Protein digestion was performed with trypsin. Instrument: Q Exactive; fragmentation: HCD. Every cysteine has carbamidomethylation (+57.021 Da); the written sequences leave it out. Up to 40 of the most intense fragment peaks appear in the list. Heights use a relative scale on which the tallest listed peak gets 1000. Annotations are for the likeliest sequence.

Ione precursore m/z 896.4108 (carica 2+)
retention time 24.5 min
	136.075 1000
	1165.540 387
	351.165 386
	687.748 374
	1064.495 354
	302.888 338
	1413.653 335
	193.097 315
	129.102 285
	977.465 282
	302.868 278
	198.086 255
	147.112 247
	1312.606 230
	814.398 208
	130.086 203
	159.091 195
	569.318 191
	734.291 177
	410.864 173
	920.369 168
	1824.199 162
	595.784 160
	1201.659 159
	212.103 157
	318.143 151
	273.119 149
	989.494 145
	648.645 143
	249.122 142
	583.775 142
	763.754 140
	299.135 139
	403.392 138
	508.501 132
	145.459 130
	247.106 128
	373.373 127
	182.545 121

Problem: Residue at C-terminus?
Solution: K, that is, lysine.

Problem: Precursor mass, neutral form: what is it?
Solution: First m/z − 1.00728, then × 2: 1790.807 Da.

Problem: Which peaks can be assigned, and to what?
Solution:
m/z 147.11: y1 +K
m/z 569.32: y4 +HWV
m/z 814.40: y6 +NM
m/z 977.47: y7 +Y
m/z 1064.50: y8 +S
m/z 1165.54: y9 +T
m/z 1312.61: y10 +F
m/z 1413.65: y11 +T
m/z 129.10: y1-H2O
m/z 130.09: y1-NH3
m/z 198.09: b3-H2O
m/z 249.12: int TF
m/z 136.08: Imm-Y
m/z 159.09: Imm-W

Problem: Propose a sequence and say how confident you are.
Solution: ASGYTFTSYNMHWVK
Estimated probability: 0.99

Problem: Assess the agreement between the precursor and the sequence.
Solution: Referenced to the computed m/z of 896.4116, the error is -0.9 ppm.

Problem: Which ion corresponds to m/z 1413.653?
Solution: m/z 1413.653 is identified as y11, representing the last 11 residues (TFTSYNMHWVK), charge 1+.